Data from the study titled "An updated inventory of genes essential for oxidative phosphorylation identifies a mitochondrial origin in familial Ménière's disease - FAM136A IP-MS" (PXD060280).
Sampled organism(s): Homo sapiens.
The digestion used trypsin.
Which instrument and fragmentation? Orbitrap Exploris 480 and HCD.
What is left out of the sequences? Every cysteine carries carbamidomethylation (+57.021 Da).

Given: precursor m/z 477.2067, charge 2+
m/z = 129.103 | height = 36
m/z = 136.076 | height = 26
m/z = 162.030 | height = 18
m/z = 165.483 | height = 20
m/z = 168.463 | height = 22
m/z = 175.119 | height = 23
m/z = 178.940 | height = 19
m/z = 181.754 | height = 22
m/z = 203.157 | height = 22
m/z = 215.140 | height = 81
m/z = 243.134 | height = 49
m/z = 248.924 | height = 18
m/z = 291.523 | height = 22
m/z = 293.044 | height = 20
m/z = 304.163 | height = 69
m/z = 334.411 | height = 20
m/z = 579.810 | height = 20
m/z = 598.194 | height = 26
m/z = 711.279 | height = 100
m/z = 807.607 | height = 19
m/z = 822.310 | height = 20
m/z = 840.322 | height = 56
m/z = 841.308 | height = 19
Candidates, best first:
* LEMEM(+15.99)ER (moderate)
* LEM(+15.99)EMER (very weak)
Localization is not certain.
Protein match: Unconventional myosin-XVIIIa (MYO18A, Q92614) | Taxon: Homo sapiens
Peak labels under the best match:
y5: 711.279
a2: 215.140
y2: 304.163
y6: 840.322
b2: 243.134
y1: 175.119
y6-H2O: 822.310